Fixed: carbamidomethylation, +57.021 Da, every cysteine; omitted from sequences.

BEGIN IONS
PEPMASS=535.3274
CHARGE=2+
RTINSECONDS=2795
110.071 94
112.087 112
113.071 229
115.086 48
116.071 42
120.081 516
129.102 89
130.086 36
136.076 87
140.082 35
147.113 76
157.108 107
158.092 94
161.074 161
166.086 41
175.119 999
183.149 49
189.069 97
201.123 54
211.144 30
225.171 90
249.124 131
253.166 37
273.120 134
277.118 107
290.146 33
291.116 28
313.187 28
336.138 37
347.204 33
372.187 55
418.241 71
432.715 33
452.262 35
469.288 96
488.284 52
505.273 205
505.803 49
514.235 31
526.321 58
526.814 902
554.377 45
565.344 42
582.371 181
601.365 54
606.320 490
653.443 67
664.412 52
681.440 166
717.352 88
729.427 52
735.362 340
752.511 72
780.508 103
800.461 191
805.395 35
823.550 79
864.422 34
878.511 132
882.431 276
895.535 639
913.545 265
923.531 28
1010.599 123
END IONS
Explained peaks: 175.119 (y1) | 526.814 (precursor-NH3(2+)) | 895.535 (b8) | 913.545 (y8) | 800.461 (y7) | 582.371 (b5) | 681.440 (b6) | 273.120 (y2-NH3) | 878.511 (b8-NH3) | 112.087 (Imm-R-NH3) | 157.108 (y1-H2O) | 780.508 (b7) | 469.288 (b4) | 158.092 (y1-NH3) | 752.511 (a7) | 653.443 (a6) | 526.321 (precursor-H2O(2+)) | 372.187 (y3-NH3) | 601.365 (y5) | 664.412 (b6-NH3) | 488.284 (y4) | 729.427 (y6) | 554.377 (a5) | 565.344 (b5-NH3) | 253.166 (b2-NH3) | 452.262 (b4-NH3) | 290.146 (y2) | 313.187 (internal LAQ)
Candidates, best first:
1. RLAQIVVDR, 0.99
Chemical formula: C46H84N16O13 | Share of listed intensity explained: 55% | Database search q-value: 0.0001 | Source protein: Cobalamin biosynthesis protein CbiX (GQ588_14570, A0A857DN39) | Protein positions: 111-119 | Organism: Dehalobacter restrictus | Order taken from the database: none

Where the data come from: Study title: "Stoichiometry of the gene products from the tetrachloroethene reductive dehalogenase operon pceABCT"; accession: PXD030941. The sample under study is from Dehalobacter restrictus. The digesting enzyme was trypsin. Instrument: Orbitrap Exploris 480 (fragmentation by HCD).